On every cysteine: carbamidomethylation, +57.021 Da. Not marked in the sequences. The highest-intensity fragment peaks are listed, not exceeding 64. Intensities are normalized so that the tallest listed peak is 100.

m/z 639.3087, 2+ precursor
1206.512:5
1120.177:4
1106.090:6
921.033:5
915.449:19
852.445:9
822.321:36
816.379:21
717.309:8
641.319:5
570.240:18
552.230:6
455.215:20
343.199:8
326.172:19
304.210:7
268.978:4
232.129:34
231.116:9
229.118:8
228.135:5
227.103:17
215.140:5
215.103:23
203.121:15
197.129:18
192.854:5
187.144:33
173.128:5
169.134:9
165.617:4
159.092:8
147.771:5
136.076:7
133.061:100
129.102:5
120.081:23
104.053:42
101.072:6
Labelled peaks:
133.061  y1 +N
232.129  y2 +V
717.309  b6
816.379  b7 +V
915.449  b8 +V
215.103  y2-17
203.121  internal-VM-28
227.103  internal-PE
229.118  internal-EV
231.116  internal-VM
326.172  internal-PEV
455.215  internal-PEVE
570.240  internal-PEVED
104.053  M immonium
120.081  F immonium
Candidate: FPEVEDVVMVN (very strong)
Mods: none | Chemical formula: C57H88N12O19S | Mass error: +1.5 ppm | Bonds covered: 5 of 10 | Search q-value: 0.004 | From protein: Eukaryotic translation initiation factor 2 subunit 1 (EIF2S1, P05198) | Position in protein: 13-23 | Observed mass: 1276.603 Da | Termini: one end was not made by the enzyme | Stretches of unproven order: F1-D6

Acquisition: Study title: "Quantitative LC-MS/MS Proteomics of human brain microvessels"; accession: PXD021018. The sample is from Homo sapiens. Recorded for this sample: material: brain microvessels; extract: tryptic peptides (FASP). Digestion protease: trypsin. The measurements used Q Exactive HF as the mass spectrometer and HCD for fragmentation.